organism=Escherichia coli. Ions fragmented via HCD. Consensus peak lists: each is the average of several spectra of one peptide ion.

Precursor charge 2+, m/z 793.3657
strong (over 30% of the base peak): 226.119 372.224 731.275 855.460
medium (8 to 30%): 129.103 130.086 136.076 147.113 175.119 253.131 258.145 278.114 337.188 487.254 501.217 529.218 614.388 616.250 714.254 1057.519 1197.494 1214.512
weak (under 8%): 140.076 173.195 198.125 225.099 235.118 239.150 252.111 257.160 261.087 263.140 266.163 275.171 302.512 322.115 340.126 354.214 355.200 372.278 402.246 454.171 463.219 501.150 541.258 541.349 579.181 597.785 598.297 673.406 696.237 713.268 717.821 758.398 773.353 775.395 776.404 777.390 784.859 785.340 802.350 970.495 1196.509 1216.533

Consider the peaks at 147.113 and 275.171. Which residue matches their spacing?
It works out to 128.058, which fits glutamine (Q) (residue mass 128.059).

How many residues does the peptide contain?
Length: 14 residues.

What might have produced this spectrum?
YNNHSDPGTLDPQK, probability 99%

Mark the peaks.
y1-H2O: 129.10
y1-NH3: 130.09
imm Y: 136.08
y1: 147.11
int(PQ-CO): 198.13
int(HS): 225.10
int(PQ): 226.12
int(NH): 252.11
y2-H2O: 257.16
y2-NH3: 258.15
b2-NH3: 261.09
y2: 275.17
b2: 278.11
int(HSD-H2O): 322.12
int(HSD): 340.13
y3-H2O: 354.21
y3-NH3: 355.20
y3: 372.22
int(NHSD): 454.17
y4: 487.25
a4: 501.22
b4: 529.22
y11++: 597.79
y11++ M+1: 598.30
b5: 616.25
b6-H2O: 713.27
b6-NH3: 714.25
b6: 731.28
y7: 758.40
parent-NH3++: 784.86
y8: 855.46
y9: 970.50
y10: 1057.52
b11-H2O: 1196.51
b11-NH3: 1197.49
b11: 1214.51

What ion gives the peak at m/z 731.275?
It is b6 at m/z 731.275: the first 6 residues (YNNHSD), charge 1+.

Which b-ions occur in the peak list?
b2, b4, b5, b6 and b11.

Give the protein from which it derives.
Probable deoxycholate-binding periplasmic protein YgiS (ygiS, Q46863), residues 37 to 50.

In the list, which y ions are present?
y1, y2, y3, y4, y7, y8, y9, y10 and y11.